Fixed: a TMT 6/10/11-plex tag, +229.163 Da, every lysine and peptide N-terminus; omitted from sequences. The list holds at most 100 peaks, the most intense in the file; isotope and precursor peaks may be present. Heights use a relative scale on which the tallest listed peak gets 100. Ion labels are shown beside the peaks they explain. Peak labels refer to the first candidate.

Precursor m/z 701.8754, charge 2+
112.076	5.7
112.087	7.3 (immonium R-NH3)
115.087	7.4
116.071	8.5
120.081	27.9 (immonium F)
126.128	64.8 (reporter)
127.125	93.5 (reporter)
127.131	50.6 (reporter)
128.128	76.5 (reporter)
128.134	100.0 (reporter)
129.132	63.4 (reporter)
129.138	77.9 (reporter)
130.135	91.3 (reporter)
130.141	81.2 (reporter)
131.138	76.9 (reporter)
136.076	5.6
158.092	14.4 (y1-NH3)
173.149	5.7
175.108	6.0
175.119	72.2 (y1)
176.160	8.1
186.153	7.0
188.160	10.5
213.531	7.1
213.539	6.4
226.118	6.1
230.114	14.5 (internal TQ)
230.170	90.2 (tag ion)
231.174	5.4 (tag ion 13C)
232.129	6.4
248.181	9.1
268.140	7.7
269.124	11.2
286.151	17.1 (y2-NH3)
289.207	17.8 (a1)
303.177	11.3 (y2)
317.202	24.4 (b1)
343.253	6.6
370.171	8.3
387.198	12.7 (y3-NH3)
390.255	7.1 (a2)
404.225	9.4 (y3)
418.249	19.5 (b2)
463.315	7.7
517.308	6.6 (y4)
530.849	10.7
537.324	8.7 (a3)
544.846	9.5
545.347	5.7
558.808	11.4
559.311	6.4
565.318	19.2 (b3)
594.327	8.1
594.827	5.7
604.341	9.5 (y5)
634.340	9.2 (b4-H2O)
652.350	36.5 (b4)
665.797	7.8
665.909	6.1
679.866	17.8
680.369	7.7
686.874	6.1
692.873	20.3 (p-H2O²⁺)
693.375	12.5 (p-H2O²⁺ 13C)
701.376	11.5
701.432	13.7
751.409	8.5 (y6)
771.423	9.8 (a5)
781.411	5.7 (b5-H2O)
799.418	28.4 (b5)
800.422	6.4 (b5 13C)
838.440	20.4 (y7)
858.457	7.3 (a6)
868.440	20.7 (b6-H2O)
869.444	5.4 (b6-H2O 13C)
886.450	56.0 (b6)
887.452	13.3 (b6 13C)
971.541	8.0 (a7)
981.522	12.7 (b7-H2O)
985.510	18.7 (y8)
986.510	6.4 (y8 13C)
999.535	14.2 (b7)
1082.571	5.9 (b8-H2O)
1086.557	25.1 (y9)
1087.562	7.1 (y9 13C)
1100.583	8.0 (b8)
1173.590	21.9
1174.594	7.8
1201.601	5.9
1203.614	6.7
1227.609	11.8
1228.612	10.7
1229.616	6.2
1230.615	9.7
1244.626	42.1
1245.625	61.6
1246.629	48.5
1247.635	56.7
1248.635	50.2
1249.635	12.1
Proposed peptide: STFSFSLTQR
Probability correct: 0.99
Modified residues: only the fixed ones; Error: -6.6 ppm; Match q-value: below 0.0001; Protein match: Proline rich 33 (PRR33, A0A3Q2HTQ2); Species: Equus caballus; Neutral mass: 1401.736 Da

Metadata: Species: Equus caballus. Conditions of this sample: strain: Warmblood; material: gluteus medius muscle; mixed groups: myofibrillar myopathy and control horses in one TMT10 set; extract: RIPA buffer protein extract, tryptic peptides. The digestion used trypsin. The instrument used was Q Exactive HF.